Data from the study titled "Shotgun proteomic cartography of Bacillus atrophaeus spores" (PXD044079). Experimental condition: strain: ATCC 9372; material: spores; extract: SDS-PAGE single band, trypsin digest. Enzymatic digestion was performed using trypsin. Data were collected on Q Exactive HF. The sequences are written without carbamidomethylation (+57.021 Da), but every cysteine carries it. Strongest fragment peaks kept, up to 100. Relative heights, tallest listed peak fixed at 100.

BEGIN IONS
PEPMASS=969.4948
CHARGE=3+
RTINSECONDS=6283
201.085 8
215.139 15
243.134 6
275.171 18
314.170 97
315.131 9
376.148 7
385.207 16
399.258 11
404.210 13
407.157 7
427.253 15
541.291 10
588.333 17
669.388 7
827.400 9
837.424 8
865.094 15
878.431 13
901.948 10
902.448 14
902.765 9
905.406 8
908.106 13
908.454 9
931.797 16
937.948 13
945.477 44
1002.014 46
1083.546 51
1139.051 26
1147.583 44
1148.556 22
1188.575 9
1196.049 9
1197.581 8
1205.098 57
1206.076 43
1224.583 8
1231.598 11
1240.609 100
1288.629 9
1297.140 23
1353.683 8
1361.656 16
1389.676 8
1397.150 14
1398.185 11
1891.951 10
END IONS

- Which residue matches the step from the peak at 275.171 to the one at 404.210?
  With a residue mass of 129.043, glutamate (E) matches the gap of 129.039.

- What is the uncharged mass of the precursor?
  A neutral mass of 2905.463 Da follows from (m/z − 1.00728) × 3.

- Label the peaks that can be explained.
  201.085	internal AE
215.139	internal EI-CO
243.134	internal EI
275.171	y3
314.170	b3
315.131	internal ADQ
385.207	internal AEIA
399.258	a4
404.210	y4
407.157	internal DQY
427.253	b4
588.333	y6
837.424	y15 2+
901.948	y16 2+
902.448	y16 2+ iso1
931.797	y25 3+
945.477	y17 2+
1002.014	y18 2+
1083.546	y19 2+
1139.051	y20-NH3 2+
1147.583	y20 2+
1205.098	y21 2+
1231.598	y22-H2O 2+
1240.609	y22 2+
1288.629	y23-NH3 2+
1297.140	y23 2+
1361.656	y24 2+

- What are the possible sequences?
  IAEIADQYISEEKEVLSREDAIEGAK - 99%